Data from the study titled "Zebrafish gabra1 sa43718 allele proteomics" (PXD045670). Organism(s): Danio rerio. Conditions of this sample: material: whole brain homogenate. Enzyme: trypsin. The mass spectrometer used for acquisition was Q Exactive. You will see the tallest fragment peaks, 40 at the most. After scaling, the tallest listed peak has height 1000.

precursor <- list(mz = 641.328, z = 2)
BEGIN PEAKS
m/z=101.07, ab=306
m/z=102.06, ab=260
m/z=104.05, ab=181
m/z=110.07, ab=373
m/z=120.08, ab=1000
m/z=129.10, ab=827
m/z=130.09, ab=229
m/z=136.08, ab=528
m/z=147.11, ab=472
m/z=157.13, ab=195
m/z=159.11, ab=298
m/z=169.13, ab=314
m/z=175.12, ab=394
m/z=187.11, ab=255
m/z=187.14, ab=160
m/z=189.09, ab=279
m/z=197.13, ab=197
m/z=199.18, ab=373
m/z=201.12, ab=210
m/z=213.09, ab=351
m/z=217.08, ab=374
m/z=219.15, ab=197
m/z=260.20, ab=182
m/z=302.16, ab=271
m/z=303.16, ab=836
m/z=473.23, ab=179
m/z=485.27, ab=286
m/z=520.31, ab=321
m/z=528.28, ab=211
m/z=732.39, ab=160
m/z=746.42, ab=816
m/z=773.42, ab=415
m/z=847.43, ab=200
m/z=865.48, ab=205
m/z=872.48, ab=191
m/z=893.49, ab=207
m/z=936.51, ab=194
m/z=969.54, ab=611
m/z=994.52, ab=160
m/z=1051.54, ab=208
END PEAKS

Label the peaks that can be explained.
| m/z | ion |
|---|---|
| 175.12 | y1 |
| 746.42 | y6 |
| 893.49 | y7 |
| 217.08 | b2 |
| 485.27 | y4-NH3 |
| 189.09 | a2 |
| 102.06 | Imm-E |
| 120.08 | Imm-F |

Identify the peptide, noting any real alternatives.
SEATFPFVVER (0.99)

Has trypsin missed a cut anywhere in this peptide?
Missed cleavages: none.

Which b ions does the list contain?
b2.

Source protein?
Ubiquitin carboxyl-terminal hydrolase 7 (usp7, A0A8M3B8A7), residues 88 to 98.